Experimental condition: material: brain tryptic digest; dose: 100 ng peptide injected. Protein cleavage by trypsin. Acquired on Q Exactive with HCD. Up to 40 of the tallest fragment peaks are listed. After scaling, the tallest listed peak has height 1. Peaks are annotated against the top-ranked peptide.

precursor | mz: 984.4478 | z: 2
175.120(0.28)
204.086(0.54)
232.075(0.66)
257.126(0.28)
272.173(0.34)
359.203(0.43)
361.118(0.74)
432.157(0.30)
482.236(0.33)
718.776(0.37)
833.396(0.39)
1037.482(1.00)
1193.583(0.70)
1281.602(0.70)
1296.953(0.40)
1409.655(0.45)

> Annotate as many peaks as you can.
175.120 = y1 +R; 272.173 = y2 +P; 359.203 = y3 +S; 833.396 = y7; 1037.482 = y9 +GF; 1193.583 = y11 +GV; 232.075 = b2 +AC(cam); 361.118 = b3 +E; 432.157 = b4 +A; 257.126 = internal QQ

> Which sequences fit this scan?
AC(cam)EAQQSGVGFC(cam)NLSSPR [0.99]